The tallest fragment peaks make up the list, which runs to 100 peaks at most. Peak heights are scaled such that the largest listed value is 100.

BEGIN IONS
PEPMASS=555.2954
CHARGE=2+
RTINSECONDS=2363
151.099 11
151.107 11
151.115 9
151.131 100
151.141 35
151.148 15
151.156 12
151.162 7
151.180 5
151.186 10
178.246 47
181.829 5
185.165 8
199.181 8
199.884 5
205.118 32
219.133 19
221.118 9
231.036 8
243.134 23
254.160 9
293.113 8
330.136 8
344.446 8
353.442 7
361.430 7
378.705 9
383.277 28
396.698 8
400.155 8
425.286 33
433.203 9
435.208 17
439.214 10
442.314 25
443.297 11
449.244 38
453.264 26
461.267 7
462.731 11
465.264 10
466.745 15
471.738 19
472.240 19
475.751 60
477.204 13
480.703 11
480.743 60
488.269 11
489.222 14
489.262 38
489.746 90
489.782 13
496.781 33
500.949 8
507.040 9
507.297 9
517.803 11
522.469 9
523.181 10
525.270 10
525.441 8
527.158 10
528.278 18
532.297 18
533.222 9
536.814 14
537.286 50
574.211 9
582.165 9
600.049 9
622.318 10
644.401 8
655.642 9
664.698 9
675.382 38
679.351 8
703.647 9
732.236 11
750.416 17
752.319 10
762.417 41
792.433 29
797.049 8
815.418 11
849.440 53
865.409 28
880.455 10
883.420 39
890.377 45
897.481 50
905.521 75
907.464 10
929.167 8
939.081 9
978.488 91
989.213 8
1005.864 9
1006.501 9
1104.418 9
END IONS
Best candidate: LIREYSSEL
Estimated confidence: 99%
Mass error: -0.2 ppm; Share of listed intensity explained: 27%; Bond coverage: 6 of 8; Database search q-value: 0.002; From protein: RNA-binding protein 25 (RBM25, P49756); Residues: 214-222; Order not fixed by the main ion series: E4-Y5
Marked peaks:
y4 435.208
y7 883.420
b3 383.277
b5 675.382
b6 762.417
b7 849.440
b8 978.488
b8^2 489.746
y2-H2O 243.134
y7-H2O 865.409
y7-H2O^2 433.203
b8-H2O^2 480.743
a2 199.181

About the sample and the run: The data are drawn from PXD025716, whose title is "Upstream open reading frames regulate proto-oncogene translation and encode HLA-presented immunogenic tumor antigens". Biological source: Homo sapiens. Recorded for this sample: material: CD34-enriched hematopoietic progenitor cells from mobilized blood; clinical group: benign (no hematological malignancy); extract: HLA class I peptides (W6/32 immunoaffinity); method: nano-LC-MS/MS, Orbitrap Fusion Lumos, CID, positive. No digest: the peptides were measured without adding a protease. Peptides were fragmented with CID.